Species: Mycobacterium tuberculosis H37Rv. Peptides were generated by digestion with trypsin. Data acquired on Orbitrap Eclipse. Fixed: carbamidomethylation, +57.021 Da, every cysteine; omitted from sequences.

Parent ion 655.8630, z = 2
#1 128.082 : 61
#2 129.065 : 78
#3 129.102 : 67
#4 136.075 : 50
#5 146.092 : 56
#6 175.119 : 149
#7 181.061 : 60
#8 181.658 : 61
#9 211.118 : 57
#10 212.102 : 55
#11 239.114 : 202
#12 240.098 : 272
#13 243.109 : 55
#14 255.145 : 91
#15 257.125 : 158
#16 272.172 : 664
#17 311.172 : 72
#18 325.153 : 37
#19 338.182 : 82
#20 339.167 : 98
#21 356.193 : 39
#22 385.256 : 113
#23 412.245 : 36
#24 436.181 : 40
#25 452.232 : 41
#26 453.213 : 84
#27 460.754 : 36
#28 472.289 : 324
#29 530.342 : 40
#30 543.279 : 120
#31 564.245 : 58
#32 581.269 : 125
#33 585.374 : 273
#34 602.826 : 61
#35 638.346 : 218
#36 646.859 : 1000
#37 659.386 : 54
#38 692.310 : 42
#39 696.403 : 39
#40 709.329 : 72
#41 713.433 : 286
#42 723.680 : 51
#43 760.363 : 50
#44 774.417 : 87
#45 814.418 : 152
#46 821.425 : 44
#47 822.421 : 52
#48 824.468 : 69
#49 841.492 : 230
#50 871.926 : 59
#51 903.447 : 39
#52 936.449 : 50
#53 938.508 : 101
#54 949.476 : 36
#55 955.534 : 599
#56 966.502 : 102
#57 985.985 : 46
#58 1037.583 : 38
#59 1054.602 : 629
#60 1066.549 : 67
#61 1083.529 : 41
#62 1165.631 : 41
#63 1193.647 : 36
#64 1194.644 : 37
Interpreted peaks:
| m/z | ion |
|---|---|
| 175.119 | y1 +R |
| 272.172 | y2 +P |
| 385.256 | y3 +I |
| 472.289 | y4 +S |
| 585.374 | y5 +L |
| 713.433 | y6 +Q |
| 841.492 | y7 +Q |
| 955.534 | y8 +N |
| 1054.602 | y9 +V |
| 257.125 | b2 +QQ |
| 356.193 | b3 +V |
| 255.145 | y2-NH3 |
| 696.403 | y6-NH3 |
| 824.468 | y7-NH3 |
| 412.245 | y7-H2O^2+ |
| 938.508 | y8-NH3 |
| 1037.583 | y9-NH3 |
| 1165.631 | y10-NH3 |
| 239.114 | b2-H2O |
| 240.098 | b2-NH3 |
| 338.182 | b3-H2O |
| 339.167 | b3-NH3 |
| 453.213 | b4-NH3 |
| 581.269 | b5-NH3 |
| 709.329 | b6-NH3 |
| 821.425 | b7-H2O |
| 646.859 | precursor-H2O^2+ |
| 243.109 | NQ internal |
Top hit: QQVNQQLSIPR [99%]
Chemical formula: C55H95N19O18 | Share of listed intensity explained: 72% | Bonds covered: 9 of 10 | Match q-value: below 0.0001 | Source protein: Uncharacterized protein Rv3633 (Rv3633, P9WI89) | Residues: 225-235 | Taxon: Mycobacterium tuberculosis | Measured neutral mass: 1309.711 Da | Stretches of unproven order: none